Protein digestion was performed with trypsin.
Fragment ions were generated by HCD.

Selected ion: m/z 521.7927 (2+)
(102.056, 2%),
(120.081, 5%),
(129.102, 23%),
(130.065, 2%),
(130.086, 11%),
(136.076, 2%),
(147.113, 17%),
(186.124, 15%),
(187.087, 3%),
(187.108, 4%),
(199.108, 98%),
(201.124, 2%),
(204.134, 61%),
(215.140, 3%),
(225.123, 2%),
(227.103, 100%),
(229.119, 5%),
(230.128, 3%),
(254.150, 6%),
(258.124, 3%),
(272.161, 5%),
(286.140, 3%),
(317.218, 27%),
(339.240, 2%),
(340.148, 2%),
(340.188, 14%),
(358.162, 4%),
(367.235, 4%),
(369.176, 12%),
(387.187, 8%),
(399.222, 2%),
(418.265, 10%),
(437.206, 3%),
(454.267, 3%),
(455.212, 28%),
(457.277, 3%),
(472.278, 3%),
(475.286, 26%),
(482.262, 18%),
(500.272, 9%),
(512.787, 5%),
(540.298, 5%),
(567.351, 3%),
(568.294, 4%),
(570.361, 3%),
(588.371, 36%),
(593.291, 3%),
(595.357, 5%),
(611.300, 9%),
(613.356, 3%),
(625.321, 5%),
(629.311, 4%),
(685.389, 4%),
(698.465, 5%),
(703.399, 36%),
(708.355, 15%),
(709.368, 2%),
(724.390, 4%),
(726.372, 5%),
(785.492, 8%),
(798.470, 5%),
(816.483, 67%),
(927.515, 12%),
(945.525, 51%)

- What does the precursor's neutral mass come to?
  1041.571 Da, from (m/z − 1.00728) × 2.

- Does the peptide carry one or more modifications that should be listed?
  None to report.

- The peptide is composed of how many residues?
  The peptide has 10 residues.

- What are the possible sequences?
  1. PELDLGTIGK: very strong, 99%

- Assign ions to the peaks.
  b_2 at 227.103, a_2 at 199.108, y_8 at 816.483, y_2 at 204.134, y_9 at 945.525, y_6 at 588.371, y_7 at 703.399, b_4 at 455.212, y_3 at 317.218, y_5 at 475.286, y_1-18 at 129.102, y_1 at 147.113, y_2-18 at 186.124, b_7-18 at 708.355, b_3 at 340.188, y_9-18 at 927.515, y_1-17 at 130.086, y_4 at 418.265, int DLGT at 387.187, int LGT-18 at 254.150, p-18^2 at 512.787, y_8-18 at 798.470, int LGT at 272.161, b_7 at 726.372, b_6 at 625.321, int LD at 229.119, b_5 at 568.294, y_2-17 at 187.108, y_7-18 at 685.389, int ELD at 358.162, y_5-18 at 457.277, b_4-18 at 437.206, int TI at 215.140, int DLG at 286.140, y_6-18 at 570.361, int LD-28 at 201.124, immonium E at 102.056, int ELD-18 at 340.148, int LDLG at 399.222

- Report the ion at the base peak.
  m/z 227.103 is due to b_2, that is, the first 2 residues (PE), charge 1+.

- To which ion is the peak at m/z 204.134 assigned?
  Ion: y_2. m/z: 204.134. Corresponds to the last 2 residues (GK), charge 1+.

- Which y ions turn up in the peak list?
  y1, y2, y3, y4, y5, y6, y7, y8 and y9.